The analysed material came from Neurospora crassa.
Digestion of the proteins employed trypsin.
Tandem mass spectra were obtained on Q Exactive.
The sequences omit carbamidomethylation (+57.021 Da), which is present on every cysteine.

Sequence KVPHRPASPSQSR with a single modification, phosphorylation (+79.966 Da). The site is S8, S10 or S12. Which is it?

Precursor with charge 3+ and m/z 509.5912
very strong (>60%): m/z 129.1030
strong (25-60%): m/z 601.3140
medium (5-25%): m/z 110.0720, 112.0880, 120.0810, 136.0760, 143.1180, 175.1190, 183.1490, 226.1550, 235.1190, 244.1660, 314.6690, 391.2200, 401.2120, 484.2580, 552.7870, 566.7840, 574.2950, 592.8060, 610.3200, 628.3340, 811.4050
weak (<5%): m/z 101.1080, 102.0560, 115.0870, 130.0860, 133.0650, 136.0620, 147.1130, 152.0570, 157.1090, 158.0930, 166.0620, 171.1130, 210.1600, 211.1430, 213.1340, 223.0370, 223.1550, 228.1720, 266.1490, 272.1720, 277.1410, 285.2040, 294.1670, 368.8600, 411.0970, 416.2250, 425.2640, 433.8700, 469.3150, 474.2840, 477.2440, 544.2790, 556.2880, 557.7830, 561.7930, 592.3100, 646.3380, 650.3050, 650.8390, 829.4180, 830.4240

y4 at 477.2440 and y5 at 574.2950 will fit S8 but will not fit S10. The assignment to S8 agrees with y4 at 477.2440 and y5 at 574.2950, while the assignment to S12 does not. The peptide is KVPHRPAS[Phospho]PSQSR; the site is S8.

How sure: 0.99
Labelled peaks:
175.12,y1 +R
477.24,y4 +SQS
574.30,y5 +P
650.31,y11²⁺
433.87,y11³⁺
228.17,b2 +KV
157.11,y1-H2O
158.09,y1-NH3
556.29,y5-H2O
811.41,y8-H3PO4
484.26,y9-H3PO4²⁺
552.79,y10-H3PO4²⁺
601.31,y11-H3PO4²⁺
210.16,b2-H2O
211.14,b2-NH3
101.11,a1
391.22,internal PHR
110.07,imm H
112.09,imm R-NH3